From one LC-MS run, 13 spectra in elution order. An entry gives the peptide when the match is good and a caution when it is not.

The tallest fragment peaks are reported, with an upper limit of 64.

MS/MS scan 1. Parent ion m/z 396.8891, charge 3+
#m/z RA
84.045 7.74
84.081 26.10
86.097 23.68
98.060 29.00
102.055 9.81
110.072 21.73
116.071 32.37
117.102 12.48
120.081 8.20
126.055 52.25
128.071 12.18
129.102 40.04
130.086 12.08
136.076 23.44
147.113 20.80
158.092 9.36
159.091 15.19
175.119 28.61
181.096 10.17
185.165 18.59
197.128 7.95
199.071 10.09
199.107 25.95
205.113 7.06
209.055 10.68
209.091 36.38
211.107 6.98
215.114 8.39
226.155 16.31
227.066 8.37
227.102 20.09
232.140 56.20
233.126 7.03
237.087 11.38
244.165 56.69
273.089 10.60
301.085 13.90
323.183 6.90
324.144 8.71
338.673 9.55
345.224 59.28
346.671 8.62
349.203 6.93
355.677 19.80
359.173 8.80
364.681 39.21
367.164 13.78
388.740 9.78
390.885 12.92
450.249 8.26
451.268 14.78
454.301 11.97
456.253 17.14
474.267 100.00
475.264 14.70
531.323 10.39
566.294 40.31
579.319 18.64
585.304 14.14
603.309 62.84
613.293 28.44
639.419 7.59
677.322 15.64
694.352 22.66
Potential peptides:
  [+26.0157]-EAWHGKPLPK - uncertain
Peak annotations: 84.045 = Imm-E-H2O, 84.081 = Imm-K-NH3, 86.097 = Imm-L/I, 102.055 = Imm-E, 110.072 = Imm-H, 128.071 = a1, 129.102 = y1-H2O, 130.086 = y1-NH3, 147.113 = y1, 159.091 = Imm-W, 199.107 = a2, 209.091 = b2-H2O, 226.155 = y2-H2O, 227.102 = b2, 244.165 = y2, 323.183 = int. HGK, 359.173 = b6-H2O^2, 388.740 = y7^2, 390.885 = precursor-H2O^3, 454.301 = y4, 639.419 = y6

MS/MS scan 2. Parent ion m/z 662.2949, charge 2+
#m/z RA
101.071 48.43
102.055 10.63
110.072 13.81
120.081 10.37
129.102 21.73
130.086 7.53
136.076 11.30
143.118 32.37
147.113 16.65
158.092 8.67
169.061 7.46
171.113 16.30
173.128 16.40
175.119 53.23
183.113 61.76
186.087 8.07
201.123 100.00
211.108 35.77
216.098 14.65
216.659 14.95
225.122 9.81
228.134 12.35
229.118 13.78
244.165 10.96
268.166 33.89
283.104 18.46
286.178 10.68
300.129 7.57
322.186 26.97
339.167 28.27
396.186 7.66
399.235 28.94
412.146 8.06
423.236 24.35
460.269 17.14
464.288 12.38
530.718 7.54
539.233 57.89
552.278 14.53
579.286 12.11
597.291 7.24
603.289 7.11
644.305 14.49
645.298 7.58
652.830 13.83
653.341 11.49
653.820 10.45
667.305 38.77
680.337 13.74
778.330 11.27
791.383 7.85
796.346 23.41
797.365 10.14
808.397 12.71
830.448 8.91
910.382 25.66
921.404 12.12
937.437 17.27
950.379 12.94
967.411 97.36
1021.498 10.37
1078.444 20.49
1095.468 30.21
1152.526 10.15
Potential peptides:
  EVQGNES[+27.9949]ETFR - probable
Explained intensity: 56%; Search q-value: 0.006; Residues whose order the peaks leave open: E1-V2
Peak annotations: 101.071 = Imm-Q, 102.055 = a1, 120.081 = Imm-F, 158.092 = y1-NH3, 175.119 = y1, 186.087 = int. QG, 201.123 = a2, 211.108 = b2-H2O, 228.134 = int. VQ, 229.118 = b2, 300.129 = int. QGN, 322.186 = y2, 339.167 = b3-H2O, 396.186 = b4-H2O, 423.236 = y3, 539.233 = y9-H2O^2, 552.278 = y4, 667.305 = y5, 778.330 = y6-H2O, 796.346 = y6, 910.382 = y7, 950.379 = y8-NH3, 967.411 = y8, 1078.444 = y9-NH3, 1095.468 = y9

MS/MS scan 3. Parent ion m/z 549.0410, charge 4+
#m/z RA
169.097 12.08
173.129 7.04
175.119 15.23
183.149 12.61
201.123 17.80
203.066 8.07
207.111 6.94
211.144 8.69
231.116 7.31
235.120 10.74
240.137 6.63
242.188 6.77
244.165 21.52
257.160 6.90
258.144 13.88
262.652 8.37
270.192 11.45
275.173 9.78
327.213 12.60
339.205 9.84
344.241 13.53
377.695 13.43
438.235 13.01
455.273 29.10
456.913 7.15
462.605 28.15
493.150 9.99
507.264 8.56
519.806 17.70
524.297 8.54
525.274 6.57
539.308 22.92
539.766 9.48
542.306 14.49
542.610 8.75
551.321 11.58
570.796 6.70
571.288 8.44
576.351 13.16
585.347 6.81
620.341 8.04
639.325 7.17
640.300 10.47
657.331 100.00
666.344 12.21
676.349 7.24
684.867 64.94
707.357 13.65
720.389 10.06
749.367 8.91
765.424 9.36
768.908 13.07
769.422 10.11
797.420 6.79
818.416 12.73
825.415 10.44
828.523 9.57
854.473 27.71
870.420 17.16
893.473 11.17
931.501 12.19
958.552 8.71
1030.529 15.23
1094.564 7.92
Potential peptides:
  RLGQSDPAPLQHQVDIYQK - secure
Explained intensity: 58%; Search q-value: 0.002; Residues whose order the peaks leave open: R1-L2, P9-Q11, Q18-K19
Peak annotations: 169.097 = int. PA, 183.149 = int. PL-CO, 203.066 = int. SD, 211.144 = int. PL, 257.160 = y2-H2O, 258.144 = y2-NH3, 262.652 = b5-H2O^2, 270.192 = b2, 275.173 = y2, 327.213 = b3, 339.205 = int. PLQ, 377.695 = b7^2, 438.235 = y3, 455.273 = b4, 456.913 = y11^3, 507.264 = y8-NH3^2, 524.297 = b5-H2O, 525.274 = b5-NH3, 542.306 = b5, 551.321 = y4, 570.796 = y9-H2O^2, 571.288 = y9-NH3^2, 639.325 = b6-H2O, 640.300 = b6-NH3, 657.331 = b6, 666.344 = y5, 676.349 = y11-NH3^2, 684.867 = y11^2, 720.389 = y12^2, 765.424 = y6, 768.908 = y13^2, 825.415 = b8, 893.473 = y7, 1030.529 = y8

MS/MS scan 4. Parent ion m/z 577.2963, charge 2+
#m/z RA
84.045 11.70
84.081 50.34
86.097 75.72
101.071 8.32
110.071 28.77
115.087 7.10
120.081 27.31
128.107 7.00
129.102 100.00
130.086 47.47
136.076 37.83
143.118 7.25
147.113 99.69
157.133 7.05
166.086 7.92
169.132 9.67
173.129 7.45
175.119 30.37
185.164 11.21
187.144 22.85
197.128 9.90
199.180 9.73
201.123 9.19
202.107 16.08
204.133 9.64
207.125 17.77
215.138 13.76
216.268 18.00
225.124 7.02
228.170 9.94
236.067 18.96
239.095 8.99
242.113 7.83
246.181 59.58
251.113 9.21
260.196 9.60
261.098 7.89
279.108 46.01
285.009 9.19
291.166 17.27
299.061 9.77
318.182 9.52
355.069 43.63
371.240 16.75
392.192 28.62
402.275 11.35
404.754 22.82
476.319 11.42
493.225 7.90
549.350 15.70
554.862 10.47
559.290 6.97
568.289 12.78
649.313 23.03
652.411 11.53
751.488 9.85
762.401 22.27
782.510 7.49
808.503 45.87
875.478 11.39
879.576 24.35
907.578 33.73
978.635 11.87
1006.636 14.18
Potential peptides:
  [+26.0157]-DHLLGVSDSGK - probable
Explained intensity: 44%; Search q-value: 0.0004; Residues whose order the peaks leave open: D1-H2, G5-V6, S7-D8
Peak annotations: 84.081 = Imm-K-NH3, 86.097 = Imm-L/I, 110.071 = Imm-H, 129.102 = y1-H2O, 130.086 = y1-NH3, 147.113 = y1, 204.133 = y2, 251.113 = a2, 261.098 = b2-H2O, 279.108 = b2, 291.166 = y3, 392.192 = b3, 493.225 = y5, 568.289 = precursor-H2O^2, 649.313 = y7, 762.401 = y8, 875.478 = y9

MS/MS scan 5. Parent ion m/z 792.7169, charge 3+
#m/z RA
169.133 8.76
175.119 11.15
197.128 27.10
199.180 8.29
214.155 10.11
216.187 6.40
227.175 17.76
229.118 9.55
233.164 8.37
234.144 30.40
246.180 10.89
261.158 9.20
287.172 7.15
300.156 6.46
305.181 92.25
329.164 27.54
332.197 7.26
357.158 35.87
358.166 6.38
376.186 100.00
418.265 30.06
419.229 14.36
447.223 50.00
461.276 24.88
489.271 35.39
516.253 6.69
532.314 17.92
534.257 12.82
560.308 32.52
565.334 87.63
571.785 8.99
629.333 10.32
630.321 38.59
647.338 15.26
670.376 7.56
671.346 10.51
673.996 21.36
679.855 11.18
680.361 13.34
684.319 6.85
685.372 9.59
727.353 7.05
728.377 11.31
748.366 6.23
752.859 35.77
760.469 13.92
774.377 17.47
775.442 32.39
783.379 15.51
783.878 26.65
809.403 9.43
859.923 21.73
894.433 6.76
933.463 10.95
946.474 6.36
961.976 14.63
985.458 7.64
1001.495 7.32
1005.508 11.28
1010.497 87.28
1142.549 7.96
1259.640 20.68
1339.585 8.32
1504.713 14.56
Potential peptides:
  [+26.0157]-LGC[+57.0215]PGFTLPEHRPNPEEGGASK - probable
Explained intensity: 36%; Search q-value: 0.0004; Residues whose order the peaks leave open: L1-G2, P9-R12, P13-E17, S21-K22
Peak annotations: 169.133 = a2, 197.128 = b2, 234.144 = y2, 287.172 = y3-H2O, 305.181 = y3, 329.164 = a3, 357.158 = b3, 419.229 = y5, 673.996 = y19^3, 752.859 = y14^2, 809.403 = y15^2, 859.923 = y16^2, 933.463 = y17^2, 961.976 = y18^2, 985.458 = y10, 1001.495 = y19-H2O^2, 1010.497 = y19^2, 1504.713 = y14

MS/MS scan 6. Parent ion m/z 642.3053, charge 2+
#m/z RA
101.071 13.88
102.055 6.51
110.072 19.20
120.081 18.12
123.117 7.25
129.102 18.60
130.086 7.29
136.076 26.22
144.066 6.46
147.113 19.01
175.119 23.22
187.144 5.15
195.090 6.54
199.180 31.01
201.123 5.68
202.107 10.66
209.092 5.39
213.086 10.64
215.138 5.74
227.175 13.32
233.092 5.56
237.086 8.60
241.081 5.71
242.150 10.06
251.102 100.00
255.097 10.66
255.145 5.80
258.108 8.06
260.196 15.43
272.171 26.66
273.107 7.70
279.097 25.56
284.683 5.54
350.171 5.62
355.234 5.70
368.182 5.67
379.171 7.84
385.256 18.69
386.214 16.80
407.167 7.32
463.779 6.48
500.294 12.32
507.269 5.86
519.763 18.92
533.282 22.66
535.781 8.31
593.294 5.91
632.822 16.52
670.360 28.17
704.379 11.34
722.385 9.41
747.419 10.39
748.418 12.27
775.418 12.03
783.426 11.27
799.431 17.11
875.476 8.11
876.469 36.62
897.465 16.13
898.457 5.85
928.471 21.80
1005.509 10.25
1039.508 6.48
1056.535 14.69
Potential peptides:
  DYETATLS[+27.9949]DIK - favoured
  DYETAT[+27.9949]LSDIK - outside chance
The peaks do not settle the modification site.
Peak annotations for the leading candidate: 102.055 = Imm-E, 129.102 = y1-H2O, 130.086 = y1-NH3, 136.076 = Imm-Y, 147.113 = y1, 251.102 = a2, 260.196 = y2, 279.097 = b2, 704.379 = y6, 775.418 = y7, 876.469 = y8, 1005.509 = y9

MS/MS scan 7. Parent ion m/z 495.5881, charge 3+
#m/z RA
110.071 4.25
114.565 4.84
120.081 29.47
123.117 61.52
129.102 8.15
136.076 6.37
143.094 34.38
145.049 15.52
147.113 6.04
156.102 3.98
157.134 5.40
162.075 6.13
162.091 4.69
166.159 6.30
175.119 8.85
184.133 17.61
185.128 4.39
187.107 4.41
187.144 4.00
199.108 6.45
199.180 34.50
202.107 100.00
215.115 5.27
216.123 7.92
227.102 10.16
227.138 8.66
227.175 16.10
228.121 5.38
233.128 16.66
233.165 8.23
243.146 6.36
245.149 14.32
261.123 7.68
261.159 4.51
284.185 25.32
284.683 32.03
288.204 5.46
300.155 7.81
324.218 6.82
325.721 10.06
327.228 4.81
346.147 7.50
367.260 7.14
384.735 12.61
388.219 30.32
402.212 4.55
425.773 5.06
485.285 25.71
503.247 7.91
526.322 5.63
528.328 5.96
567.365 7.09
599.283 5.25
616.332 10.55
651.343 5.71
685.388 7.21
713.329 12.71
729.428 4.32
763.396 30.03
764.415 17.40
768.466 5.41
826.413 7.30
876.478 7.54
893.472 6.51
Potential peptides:
  [+42.0106]-AFALDVINSAHER - outside chance
Peak annotations: 110.071 = Imm-H, 120.081 = Imm-F, 175.119 = y1, 233.128 = a2, 261.123 = b2, 599.283 = y5, 713.329 = y6, 826.413 = y7

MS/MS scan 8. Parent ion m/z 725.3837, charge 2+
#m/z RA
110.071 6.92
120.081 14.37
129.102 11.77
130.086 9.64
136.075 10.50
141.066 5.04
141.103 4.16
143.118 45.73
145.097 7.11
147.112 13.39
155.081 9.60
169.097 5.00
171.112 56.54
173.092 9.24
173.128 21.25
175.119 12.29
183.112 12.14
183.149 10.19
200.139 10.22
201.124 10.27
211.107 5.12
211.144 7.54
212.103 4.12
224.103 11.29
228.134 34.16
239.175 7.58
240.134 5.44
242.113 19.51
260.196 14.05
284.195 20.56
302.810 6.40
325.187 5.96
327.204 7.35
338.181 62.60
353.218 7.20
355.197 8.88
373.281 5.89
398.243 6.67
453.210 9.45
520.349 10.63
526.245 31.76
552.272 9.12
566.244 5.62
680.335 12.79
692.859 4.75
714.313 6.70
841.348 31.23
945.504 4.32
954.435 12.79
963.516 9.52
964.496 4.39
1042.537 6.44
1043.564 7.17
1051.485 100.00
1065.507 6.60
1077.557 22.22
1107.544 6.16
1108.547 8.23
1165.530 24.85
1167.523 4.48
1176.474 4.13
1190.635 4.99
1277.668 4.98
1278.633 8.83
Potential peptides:
  ATSLNS[+27.9949]NDVFILK - probable
Explained intensity: 20%; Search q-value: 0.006; Residues whose order the peaks leave open: A1-T2, S6-V9
Peak annotations: 120.081 = Imm-F, 129.102 = y1-H2O, 130.086 = y1-NH3, 145.097 = a2, 147.112 = y1, 155.081 = b2-H2O, 173.092 = b2, 242.113 = b3-H2O, 260.196 = y2, 355.197 = b4-H2O, 373.281 = y3, 520.349 = y4, 945.504 = y8-H2O, 963.516 = y8, 1077.557 = y9, 1190.635 = y10, 1277.668 = y11

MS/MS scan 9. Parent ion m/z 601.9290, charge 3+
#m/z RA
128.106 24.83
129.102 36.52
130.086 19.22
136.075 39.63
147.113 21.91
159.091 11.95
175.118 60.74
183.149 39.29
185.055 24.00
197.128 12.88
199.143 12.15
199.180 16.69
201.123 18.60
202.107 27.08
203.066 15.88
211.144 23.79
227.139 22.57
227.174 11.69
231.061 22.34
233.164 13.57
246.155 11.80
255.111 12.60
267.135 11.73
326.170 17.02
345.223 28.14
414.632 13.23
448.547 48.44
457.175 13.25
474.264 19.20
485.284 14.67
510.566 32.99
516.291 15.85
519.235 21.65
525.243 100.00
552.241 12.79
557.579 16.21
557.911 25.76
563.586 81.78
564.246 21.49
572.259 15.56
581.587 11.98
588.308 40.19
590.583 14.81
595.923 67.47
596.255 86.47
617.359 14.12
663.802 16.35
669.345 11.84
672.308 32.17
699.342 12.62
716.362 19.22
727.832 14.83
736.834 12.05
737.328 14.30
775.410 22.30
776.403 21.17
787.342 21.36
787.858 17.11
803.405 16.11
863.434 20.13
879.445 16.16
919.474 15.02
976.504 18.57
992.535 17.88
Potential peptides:
  DDTESLEIFQNEVAR + a calcium ion in place of two protons (+37.947 Da) (site open) - probable
Peak annotations: 175.118 = y1, 203.066 = a2, 231.061 = b2, 246.155 = y2, 345.223 = y3, 474.264 = y4, 525.243 = y13^3, 563.586 = y14^3, 572.259 = y9^2, 588.308 = y5, 595.923 = precursor-H2O^3, 596.255 = precursor-NH3^3, 663.802 = y11-NH3^2, 672.308 = y11^2, 699.342 = y6-NH3, 716.362 = y6, 727.832 = y12-H2O^2, 736.834 = y12^2, 737.328 = y12^2 13C, 863.434 = y7, 976.504 = y8

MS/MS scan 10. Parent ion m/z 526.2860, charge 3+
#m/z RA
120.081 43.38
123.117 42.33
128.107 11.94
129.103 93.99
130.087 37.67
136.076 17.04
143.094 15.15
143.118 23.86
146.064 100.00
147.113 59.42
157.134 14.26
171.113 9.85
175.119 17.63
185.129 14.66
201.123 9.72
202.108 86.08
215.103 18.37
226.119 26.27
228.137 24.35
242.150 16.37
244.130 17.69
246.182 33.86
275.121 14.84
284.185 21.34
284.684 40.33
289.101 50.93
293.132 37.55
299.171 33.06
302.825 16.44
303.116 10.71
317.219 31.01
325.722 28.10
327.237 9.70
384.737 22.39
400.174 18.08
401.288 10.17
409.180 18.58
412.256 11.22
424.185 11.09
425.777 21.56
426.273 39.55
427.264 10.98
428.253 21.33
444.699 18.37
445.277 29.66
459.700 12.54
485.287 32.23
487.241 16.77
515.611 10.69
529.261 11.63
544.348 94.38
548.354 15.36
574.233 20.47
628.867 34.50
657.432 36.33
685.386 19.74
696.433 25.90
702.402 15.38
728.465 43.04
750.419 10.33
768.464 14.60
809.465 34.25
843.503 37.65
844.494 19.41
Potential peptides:
  [+26.0157]-M[+15.9949]FGIDKDAIVQAVK - probable
Explained intensity: 46%; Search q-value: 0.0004; Residues whose order the peaks leave open: G3-K6
Peak annotations: 120.081 = Imm-F, 129.103 = y1-H2O, 130.087 = y1-NH3, 146.064 = a1, 147.113 = y1, 246.182 = y2, 293.132 = a2, 299.171 = int. VQA, 303.116 = b2-H2O, 317.219 = y3, 412.256 = int. AIVQ, 427.264 = y4-H2O, 428.253 = y4-NH3, 445.277 = y4, 544.348 = y5, 628.867 = y12^2, 657.432 = y6, 702.402 = y13^2, 728.465 = y7, 843.503 = y8

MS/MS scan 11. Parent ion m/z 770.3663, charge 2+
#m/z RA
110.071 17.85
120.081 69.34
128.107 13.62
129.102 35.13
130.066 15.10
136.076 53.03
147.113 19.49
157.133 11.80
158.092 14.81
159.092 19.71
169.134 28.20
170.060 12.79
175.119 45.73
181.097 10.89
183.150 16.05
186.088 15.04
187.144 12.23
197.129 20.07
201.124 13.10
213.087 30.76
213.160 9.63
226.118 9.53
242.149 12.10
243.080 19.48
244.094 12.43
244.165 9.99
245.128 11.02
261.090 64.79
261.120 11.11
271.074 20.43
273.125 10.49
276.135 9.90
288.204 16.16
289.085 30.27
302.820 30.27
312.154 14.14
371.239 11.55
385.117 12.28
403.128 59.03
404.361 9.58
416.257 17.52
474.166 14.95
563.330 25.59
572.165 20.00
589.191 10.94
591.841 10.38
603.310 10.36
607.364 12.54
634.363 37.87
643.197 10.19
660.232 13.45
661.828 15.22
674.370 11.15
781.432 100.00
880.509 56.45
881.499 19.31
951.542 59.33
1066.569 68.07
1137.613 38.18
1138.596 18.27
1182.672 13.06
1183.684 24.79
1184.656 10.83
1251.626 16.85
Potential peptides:
  [+42.0106]-DMNADAVFAFQLR - uncertain
Peak annotations: 120.081 = Imm-F, 158.092 = y1-NH3, 175.119 = y1, 186.088 = int. NA, 242.149 = int. QL, 261.090 = a2, 271.074 = b2-H2O, 276.135 = int. FQ, 288.204 = y2, 289.085 = b2, 385.117 = b3-H2O, 403.128 = b3, 416.257 = y3, 474.166 = b4, 563.330 = y4, 572.165 = b5-NH3, 589.191 = b5, 634.363 = y5, 643.197 = b6-NH3, 660.232 = b6, 781.432 = y6, 880.509 = y7, 951.542 = y8, 1066.569 = y9, 1137.613 = y10, 1251.626 = y11

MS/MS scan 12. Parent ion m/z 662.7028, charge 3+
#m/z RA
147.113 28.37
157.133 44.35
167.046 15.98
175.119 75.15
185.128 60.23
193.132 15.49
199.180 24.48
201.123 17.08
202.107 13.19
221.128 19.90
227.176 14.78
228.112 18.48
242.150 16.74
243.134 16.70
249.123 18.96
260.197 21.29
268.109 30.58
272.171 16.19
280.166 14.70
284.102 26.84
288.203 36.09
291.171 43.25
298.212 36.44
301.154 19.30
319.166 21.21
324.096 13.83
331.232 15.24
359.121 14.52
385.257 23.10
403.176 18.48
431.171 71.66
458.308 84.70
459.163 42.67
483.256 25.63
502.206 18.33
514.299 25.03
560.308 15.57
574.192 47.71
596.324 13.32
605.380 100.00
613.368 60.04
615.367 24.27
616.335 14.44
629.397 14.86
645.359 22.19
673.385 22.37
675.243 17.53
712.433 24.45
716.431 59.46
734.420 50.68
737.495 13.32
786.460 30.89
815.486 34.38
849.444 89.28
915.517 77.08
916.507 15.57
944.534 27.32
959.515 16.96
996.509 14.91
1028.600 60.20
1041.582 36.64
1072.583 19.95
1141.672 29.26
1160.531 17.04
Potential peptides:
  [+42.0106]-LYPSLANIQEVSANIAIK - probable
Explained intensity: 16%; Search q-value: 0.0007; Residues whose order the peaks leave open: L1-Y2, P3-L5, A6-I8, A13-I15
Peak annotations: 147.113 = y1, 260.197 = y2, 291.171 = a2, 301.154 = b2-H2O, 319.166 = b2, 331.232 = y3, 616.335 = b5, 629.397 = y6, 716.431 = y7, 815.486 = y8, 944.534 = y9, 1072.583 = y10

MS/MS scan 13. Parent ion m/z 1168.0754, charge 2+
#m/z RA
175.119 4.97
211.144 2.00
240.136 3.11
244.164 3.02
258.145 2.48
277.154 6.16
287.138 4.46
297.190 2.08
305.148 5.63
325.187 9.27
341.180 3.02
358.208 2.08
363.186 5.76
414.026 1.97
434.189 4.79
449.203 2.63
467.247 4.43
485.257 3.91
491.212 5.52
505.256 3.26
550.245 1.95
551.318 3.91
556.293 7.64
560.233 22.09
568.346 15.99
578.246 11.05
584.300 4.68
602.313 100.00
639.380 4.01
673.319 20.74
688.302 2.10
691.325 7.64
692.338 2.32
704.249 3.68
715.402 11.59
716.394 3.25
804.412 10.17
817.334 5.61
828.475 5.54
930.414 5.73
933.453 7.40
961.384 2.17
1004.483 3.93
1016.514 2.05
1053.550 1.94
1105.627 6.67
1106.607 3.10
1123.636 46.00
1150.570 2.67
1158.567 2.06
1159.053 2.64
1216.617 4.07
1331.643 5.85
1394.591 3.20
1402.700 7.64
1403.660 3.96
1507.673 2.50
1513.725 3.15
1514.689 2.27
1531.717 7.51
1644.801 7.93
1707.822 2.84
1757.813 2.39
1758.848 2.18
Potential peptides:
  [+42.0106]-VYEGSILEADC[+57.0215]DILIPAASEK - probable
Explained intensity: 63%; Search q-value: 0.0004; Residues whose order the peaks leave open: V1-Y2, C11-D12, S19-K21
Peak annotations: 211.144 = int. IP, 258.145 = y2-H2O, 277.154 = a2, 287.138 = b2-H2O, 305.148 = b2, 363.186 = y3, 434.189 = b3, 491.212 = b4, 505.256 = y5, 550.245 = a5, 560.233 = b5-H2O, 578.246 = b5, 584.300 = y6-H2O, 602.313 = y6, 673.319 = b6-H2O, 691.325 = b6, 715.402 = y7, 804.412 = b7, 828.475 = y8, 933.453 = b8, 1004.483 = b9, 1159.053 = precursor-H2O^2, 1216.617 = y11, 1331.643 = y12, 1394.591 = b12, 1402.700 = y13, 1507.673 = b13, 1513.725 = y14-H2O, 1514.689 = y14-NH3, 1531.717 = y14, 1644.801 = y15

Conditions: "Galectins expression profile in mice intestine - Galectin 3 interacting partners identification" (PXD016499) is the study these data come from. The sample was obtained from Mus musculus. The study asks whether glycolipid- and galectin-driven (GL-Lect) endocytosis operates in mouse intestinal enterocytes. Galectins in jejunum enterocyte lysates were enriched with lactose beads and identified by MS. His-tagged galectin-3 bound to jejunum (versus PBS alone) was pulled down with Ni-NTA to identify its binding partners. Recorded for this sample: strain: C57BL/6; material: jejunum enterocytes. Digest: trypsin. For these spectra the fragmentation method was HCD.